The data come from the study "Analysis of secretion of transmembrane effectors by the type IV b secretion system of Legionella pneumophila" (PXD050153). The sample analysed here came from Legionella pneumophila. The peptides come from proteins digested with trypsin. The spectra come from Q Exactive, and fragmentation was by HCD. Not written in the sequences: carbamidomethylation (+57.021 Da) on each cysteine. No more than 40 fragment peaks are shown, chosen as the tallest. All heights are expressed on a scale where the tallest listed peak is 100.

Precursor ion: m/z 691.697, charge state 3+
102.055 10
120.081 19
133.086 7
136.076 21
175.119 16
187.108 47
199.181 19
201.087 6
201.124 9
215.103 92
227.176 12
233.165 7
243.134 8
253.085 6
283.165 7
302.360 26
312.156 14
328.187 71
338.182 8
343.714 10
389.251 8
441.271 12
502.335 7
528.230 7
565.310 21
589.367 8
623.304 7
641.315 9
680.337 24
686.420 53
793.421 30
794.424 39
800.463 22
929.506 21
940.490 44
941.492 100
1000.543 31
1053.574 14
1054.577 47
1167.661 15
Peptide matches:
* ESLESIVDSIAENPSLITR (confidence 90%)
Mods: none | Calculated monoisotopic mass: 2072.0637 Da | Explained intensity: 23% | Bonds covered: 8 of 18 | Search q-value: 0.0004 | Residues the ladder does not order: E1-I10, I17-T18
Labelled peaks:
  102.06 a1
  175.12 y1
  312.16 b3-H2O
  343.71 y6++
  389.25 y3
  502.34 y4
  528.23 b5-H2O
  589.37 y5
  641.32 b6-H2O
  686.42 y6
  800.46 y7
  929.51 y8
  1000.54 y9
Probable co-eluting peptide: DVLLFIDNIYR, 2+, precursor 690.88. Ions: b2 215.10, b3 328.19, y2 338.18, b4 441.27, y4 565.31, y5 680.34, y6 793.42, y7 940.49, y8 1053.57